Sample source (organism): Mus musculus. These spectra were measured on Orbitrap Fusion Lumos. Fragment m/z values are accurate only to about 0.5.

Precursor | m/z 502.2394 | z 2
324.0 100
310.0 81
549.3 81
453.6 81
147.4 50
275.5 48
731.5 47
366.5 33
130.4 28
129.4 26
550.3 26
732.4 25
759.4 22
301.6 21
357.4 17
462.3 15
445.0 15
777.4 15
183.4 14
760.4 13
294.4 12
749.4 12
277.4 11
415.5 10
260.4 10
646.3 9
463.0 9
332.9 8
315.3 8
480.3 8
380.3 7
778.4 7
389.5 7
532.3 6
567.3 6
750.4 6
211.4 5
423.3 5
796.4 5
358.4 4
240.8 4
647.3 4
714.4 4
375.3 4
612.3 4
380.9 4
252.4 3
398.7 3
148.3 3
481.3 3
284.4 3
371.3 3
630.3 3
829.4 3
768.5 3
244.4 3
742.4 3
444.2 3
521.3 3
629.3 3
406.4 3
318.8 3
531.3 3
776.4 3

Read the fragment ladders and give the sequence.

The precursor at m/z 502.2394, charge 2+, has a neutral mass of 1002.464 Da.

From the C-terminus, the y series, with water plus one proton (19.018) as its origin:
y1 147.4: +128.4 = K/Q
y2 260.4: +113.0 = L/I
y3 357.4: +97.0 = P
Between the last y ion and the whole peptide (MH+): 646.1 = an unread stretch

b series (read from the N-terminus; start 1.007, a proton):
b2 294.4: +293.4 = a gap, perhaps H + R
b3 423.3: +128.9 = E
b4 480.3: +57.0 = G

Joining the ladders at b 480.3 and y 357.4: 166.8 = an unread stretch

Together the steps give (293.4 Da)EG(166.8 Da)PL(K/Q), with each open stretch written as its mass. Mass does not tell L from I, so L stands for either.

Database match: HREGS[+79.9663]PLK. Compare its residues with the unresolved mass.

HR weighs 293.160, for the gap of 293.4.
S[+79.9663] weighs 166.998, for the gap of 166.8.
Calculated mass 1002.465 Da; observed 1002.464 Da.

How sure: 0.99
Ion assignments: y1-17 130.4, y1 147.4, y2 260.4, b5-98^2 275.5, b2-17 277.4, b2 294.4, b6-98^2 324.0, y3 357.4, y3 M+1 358.4, b3-17 406.4, b3 423.3, p-98^2 453.6, b4-18 462.3, b4 480.3, b4 M+1 481.3, b5-98 549.3, b5-98 M+1 550.3, b5-18 629.3, b5-17 630.3, b6-98 646.3, b7-98 759.4, b7-98 M+1 760.4, y7-98 768.5